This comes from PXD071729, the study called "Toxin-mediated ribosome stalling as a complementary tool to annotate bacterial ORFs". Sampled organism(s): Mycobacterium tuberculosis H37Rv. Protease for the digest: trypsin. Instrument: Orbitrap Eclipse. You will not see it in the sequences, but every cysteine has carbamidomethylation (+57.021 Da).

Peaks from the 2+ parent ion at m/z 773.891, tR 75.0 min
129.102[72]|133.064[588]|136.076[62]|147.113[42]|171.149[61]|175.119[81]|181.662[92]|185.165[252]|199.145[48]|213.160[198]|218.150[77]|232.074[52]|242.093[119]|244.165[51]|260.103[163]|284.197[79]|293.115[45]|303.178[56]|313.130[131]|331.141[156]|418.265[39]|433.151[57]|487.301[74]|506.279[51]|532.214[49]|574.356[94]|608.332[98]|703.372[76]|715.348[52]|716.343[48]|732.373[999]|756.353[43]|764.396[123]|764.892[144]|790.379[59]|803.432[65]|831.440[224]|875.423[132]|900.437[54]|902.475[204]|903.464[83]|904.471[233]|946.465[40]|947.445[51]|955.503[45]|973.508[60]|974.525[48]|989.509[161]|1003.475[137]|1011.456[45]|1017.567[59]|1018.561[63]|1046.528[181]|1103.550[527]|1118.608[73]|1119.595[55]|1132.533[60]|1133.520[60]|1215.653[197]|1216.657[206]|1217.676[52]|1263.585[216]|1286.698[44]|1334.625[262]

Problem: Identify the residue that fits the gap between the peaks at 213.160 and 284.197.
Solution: A difference of 71.037 is observed; it matches alanine (A), residue mass 71.037.

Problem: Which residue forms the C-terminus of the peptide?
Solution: Arginine, i.e. R.

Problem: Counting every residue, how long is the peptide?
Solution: It contains 15 residues.

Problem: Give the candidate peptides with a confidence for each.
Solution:
1) LVACGGSAVPESLMR (0.99)

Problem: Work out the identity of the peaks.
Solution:
732.37 y6
1103.55 y11
1334.63 y13
185.17 a2
831.44 y7
1263.59 y12
902.48 y8
213.16 b2
1046.53 y10
989.51 y9
331.14 int VAC
764.89 parent-18^2
175.12 y1
284.20 b3
232.07 int AC
715.35 y6-17
506.28 y4
716.34 b8

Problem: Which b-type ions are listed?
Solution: b2, b3 and b8.

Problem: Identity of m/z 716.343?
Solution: Ion b8 is the peak at m/z 716.343: the first 8 residues (LVACGGSA), charge 1+.

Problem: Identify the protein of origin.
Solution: Long-chain-fatty-acid--CoA ligase FadD13 (fadD14, O53406), residues 299 to 313.